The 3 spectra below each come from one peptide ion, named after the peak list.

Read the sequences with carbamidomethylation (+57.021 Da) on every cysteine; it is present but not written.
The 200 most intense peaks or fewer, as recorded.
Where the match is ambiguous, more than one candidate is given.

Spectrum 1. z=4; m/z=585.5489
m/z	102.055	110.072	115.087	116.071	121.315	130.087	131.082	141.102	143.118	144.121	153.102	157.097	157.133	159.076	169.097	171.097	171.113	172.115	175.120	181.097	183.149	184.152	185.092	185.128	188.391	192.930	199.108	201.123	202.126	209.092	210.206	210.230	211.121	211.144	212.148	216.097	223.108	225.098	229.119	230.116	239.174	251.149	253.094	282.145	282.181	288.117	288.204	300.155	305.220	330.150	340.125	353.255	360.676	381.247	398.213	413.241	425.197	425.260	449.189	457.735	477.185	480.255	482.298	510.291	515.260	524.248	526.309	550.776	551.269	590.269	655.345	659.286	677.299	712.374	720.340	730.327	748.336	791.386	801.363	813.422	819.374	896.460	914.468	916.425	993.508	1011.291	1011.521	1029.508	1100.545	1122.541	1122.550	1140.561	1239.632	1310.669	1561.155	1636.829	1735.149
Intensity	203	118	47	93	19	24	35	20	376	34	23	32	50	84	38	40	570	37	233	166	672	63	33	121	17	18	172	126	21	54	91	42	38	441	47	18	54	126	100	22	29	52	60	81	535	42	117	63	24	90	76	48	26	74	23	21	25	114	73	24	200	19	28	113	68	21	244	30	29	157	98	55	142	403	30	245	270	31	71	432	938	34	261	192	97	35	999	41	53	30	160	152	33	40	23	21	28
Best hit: SHDHLSAAPLAVEPTTGETHLR (99%)
Chemical formula: C100H159N31O34
Bonds covered: 20 of 21
Marked peaks:
  102.055 Imm-E
  110.072 Imm-H
  131.082 int. SA-28
  141.102 int. AP-28
  143.118 int. AV-28
  144.121 int. AV-28 iso1
  157.133 int. LA-28
  159.076 int. SA
  169.097 int. AP
  171.113 int. AV
  172.115 int. AV iso1
  175.120 y1
  181.097 int. PT-18
  183.149 int. PL-28
  184.152 int. PL-28 iso1
  185.128 int. LA
  199.108 int. PT
  201.123 int. LS
  202.126 int. LS iso1
  211.144 int. PL
  212.148 int. PL iso1
  225.098 b2
  229.119 int. VE
  251.149 int. HL
  253.094 int. HD
  282.145 int. AVE-18
  282.181 int. APL
  288.117 int. TGE
  288.204 y2
  300.155 int. AVE
  330.150 b6-18^2
  340.125 b3
  381.247 int. PLAV
  398.213 y7-18^2
  413.241 int. LAVE
  425.260 y3
  449.189 a4
  457.735 y8^2
  477.185 b4
  510.291 int. PLAVE
  515.260 b10^2
  526.309 y4
  550.776 b11^2
  590.269 b5
  655.345 y5
  659.286 b6-18
  677.299 b6
  712.374 y6
  720.340 a7
  730.327 b7-18
  748.336 b7
  801.363 b8-18
  813.422 y7
  819.374 b8
  896.460 y8-18
  914.468 y8
  916.425 b9
  993.508 y9-18
  1011.521 y9
  1029.508 b10
  1100.545 b11
  1122.550 y10-18
  1140.561 y10
  1239.632 y11
  1310.669 y12

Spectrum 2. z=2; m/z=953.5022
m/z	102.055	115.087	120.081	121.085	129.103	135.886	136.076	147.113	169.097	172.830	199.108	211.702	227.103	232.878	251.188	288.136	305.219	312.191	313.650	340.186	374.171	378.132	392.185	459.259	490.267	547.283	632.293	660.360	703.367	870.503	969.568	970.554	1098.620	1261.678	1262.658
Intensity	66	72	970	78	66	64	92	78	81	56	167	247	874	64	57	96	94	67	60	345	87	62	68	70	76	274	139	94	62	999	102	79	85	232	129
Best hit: ASFPEIYEVPLLGGQSAK (90%)
Chemical formula: C88H136N20O27
Bonds covered: 8 of 17
Marked peaks:
  102.055 Imm-E
  120.081 Imm-F
  121.085 Imm-F iso1
  129.103 y1-18
  136.076 Imm-Y
  147.113 y1
  199.108 int. PE-28
  227.103 int. PE
  288.136 b3-18
  340.186 int. PEI
  374.171 int. FPE
  392.185 int. YEV
  490.267 y5
  547.283 y6
  632.293 int. PEIYE
  660.360 y7
  870.503 y9
  969.568 y10
  1098.620 y11
  1261.678 y12

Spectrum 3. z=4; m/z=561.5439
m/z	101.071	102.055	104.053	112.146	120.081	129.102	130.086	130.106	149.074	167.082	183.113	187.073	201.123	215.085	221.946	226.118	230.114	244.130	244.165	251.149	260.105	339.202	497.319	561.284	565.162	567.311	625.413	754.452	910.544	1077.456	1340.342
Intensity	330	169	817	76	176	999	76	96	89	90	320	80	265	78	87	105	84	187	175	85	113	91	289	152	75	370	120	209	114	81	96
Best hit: EVDKIMTQMQEGVEKPRPK (90%)
Chemical formula: C95H163N27O31S2
Bonds covered: 5 of 18
Marked peaks:
  101.071 Imm-Q
  102.055 a1
  104.053 Imm-M
  129.102 y1-18
  130.086 y1-17
  130.106 y1-18 iso1
  201.123 a2
  230.114 int. TQ
  244.130 int. DK
  244.165 y2
  260.105 int. QM
  497.319 y4
  567.311 b5-18
  625.413 y5
  754.452 y6
  910.544 y8

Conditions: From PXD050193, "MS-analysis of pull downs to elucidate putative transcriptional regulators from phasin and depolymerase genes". Sample organism: Cupriavidus necator H16. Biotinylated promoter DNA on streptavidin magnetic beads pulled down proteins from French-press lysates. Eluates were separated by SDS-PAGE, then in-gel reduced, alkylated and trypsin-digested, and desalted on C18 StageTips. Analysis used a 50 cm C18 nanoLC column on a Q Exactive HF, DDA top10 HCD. Digestion: trypsin. Instrument: Q Exactive HF. Peaks come from MaxQuant's processed lists, in which most multiply charged fragments are given as 1+.